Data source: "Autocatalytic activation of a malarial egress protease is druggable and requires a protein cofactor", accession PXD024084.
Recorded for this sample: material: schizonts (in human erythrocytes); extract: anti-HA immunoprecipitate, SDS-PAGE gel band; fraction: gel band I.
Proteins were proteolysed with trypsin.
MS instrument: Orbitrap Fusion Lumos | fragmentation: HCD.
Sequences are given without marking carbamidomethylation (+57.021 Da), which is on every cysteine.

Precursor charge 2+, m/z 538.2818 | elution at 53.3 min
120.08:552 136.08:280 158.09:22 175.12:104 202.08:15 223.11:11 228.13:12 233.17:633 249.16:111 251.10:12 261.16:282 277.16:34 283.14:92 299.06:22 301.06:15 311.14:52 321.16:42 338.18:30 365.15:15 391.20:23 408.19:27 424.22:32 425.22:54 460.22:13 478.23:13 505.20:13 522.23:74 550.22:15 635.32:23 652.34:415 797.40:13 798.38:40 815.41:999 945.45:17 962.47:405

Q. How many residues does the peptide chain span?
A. Peptide length = 8 residues.

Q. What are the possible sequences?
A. IFYINSYR
Confidence in the match: 0.99

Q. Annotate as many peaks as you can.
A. 175.12: y1 +R, 338.18: y2 +Y, 425.22: y3 +S, 652.34: y5 +IN, 815.41: y6 +Y, 962.47: y7 +F, 261.16: b2 +IF, 424.22: b3 +Y, 158.09: y1-NH3, 321.16: y2-NH3, 408.19: y3-NH3, 522.23: y4-NH3, 635.32: y5-NH3, 797.40: y6-H2O, 798.38: y6-NH3, 945.45: y7-NH3, 233.17: a2, 202.08: NS internal, 223.11: SY-CO internal, 228.13: IN internal, 249.16: YI-CO internal, 251.10: SY internal, 277.16: YI internal, 283.14: FY-CO internal, 311.14: FY internal, 365.15: NSY internal, 391.20: YIN internal, 478.23: YINS internal, 120.08: imm F, 136.08: imm Y

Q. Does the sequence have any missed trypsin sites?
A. Zero.

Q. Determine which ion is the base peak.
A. The identity of the m/z 815.41 peak is y6: the last 6 residues (YINSYR), charge 1+.

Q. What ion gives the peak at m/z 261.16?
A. That's b2 at m/z 261.16, in other words the first 2 residues (IF), charge 1+.

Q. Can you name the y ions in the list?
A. y1, y2, y3, y5, y6 and y7.